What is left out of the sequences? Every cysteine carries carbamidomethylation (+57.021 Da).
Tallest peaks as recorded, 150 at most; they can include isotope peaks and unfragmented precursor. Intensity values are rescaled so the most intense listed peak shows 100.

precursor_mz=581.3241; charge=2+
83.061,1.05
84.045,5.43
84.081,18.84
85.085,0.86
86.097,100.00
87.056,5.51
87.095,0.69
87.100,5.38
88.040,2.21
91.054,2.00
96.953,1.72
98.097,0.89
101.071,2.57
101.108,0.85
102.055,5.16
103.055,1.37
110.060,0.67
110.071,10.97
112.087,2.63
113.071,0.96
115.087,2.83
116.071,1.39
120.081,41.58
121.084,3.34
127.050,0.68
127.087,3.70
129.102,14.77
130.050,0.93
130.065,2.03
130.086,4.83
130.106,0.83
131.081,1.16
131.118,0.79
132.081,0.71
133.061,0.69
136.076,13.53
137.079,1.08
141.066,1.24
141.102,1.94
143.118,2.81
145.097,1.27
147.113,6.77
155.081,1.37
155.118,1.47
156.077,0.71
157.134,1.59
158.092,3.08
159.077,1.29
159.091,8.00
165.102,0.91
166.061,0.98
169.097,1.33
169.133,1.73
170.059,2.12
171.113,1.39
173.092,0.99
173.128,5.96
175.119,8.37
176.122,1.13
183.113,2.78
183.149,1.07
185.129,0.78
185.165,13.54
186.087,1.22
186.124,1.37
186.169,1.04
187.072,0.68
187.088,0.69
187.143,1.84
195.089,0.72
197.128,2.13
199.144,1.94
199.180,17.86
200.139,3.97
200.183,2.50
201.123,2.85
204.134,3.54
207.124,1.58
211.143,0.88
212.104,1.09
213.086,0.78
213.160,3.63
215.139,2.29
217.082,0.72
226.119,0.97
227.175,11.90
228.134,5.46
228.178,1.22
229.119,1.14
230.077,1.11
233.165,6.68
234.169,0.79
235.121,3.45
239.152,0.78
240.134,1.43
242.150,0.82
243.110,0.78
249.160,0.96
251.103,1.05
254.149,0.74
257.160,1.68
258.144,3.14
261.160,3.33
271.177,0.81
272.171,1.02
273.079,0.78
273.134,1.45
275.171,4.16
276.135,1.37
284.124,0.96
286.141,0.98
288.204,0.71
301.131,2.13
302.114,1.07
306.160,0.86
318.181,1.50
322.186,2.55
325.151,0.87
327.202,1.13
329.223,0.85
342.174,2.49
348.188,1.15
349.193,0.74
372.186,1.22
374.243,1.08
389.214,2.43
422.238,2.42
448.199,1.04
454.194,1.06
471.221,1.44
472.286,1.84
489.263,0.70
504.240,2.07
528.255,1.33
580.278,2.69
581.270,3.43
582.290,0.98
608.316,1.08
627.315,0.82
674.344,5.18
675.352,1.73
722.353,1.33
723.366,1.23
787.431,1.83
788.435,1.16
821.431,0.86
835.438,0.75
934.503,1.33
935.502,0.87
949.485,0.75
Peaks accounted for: 84.045 = imm Q-NH3; 84.081 = imm K-NH3; 85.085 = imm K-NH3 iso1; 86.097 = imm L/I; 87.056 = imm N; 87.100 = imm L/I iso1; 101.071 = imm Q; 101.108 = imm K; 120.081 = imm F; 121.084 = imm F iso1; 129.102 = y1-H2O; 130.086 = y1-NH3; 147.113 = y1; 159.091 = imm W; 185.165 = a2; 186.169 = a2 iso1; 200.139 = internal LN-CO; 213.160 = b2; 228.134 = internal LN; 257.160 = y2-H2O; 258.144 = y2-NH3; 273.134 = internal NW-CO; 275.171 = y2; 276.135 = internal FQ; 301.131 = internal NW; 327.202 = b3; 342.174 = internal NIN; 422.238 = y3; 448.199 = internal NWF; 528.255 = internal NINW; 608.316 = y4; 722.353 = y5; 835.438 = y6; 949.485 = y7
Candidate: VLNINWFQK (confidence 0.99)
Formula: C56H84N14O13 | Monoisotopic mass: 1160.6342 Da | Precursor error: -0.5 ppm | Intensity explained: 53%

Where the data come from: Protease for the digest: trypsin. Ions fragmented via HCD.